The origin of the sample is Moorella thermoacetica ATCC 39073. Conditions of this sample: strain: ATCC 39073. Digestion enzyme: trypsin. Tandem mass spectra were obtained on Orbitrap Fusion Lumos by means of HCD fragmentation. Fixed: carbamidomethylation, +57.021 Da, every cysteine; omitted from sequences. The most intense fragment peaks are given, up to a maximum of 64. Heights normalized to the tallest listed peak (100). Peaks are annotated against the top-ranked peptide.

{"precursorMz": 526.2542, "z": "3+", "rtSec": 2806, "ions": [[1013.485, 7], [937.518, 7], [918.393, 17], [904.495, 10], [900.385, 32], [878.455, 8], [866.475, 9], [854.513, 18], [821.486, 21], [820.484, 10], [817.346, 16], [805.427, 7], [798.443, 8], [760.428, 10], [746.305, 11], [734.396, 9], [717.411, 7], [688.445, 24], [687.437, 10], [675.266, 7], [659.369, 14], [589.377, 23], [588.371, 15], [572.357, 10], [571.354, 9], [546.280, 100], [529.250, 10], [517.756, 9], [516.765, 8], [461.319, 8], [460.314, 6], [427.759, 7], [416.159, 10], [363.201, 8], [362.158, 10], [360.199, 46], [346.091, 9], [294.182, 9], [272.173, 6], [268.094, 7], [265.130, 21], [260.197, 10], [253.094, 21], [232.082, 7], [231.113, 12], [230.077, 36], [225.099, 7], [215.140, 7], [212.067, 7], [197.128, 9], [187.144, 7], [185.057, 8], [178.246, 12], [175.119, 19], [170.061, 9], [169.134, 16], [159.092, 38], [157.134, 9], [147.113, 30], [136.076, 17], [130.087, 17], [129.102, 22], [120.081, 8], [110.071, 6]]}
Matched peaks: 175.119 is y1+ +R, 360.199 is y3+ +GQ, 546.280 is y4+ +W, 659.369 is y5+ +I, 675.266 is b6+, 746.305 is b7+ +A, 817.346 is b8+ +A, 918.393 is b9+ +T, 529.250 is y4-NH3+, 265.130 is y4-NH3++, 900.385 is b9-H2O+, 1013.485 is b10-H2O+, 110.071 is Imm-H, 136.076 is Imm-Y, 159.092 is Imm-W
Candidate peptides: {"GTYSHEAATIWGQR": "99%"}
Formula: C69H101N21O22 | Cleavages seen: 7 of 13 | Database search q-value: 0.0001 | Measured neutral mass: 1575.741 Da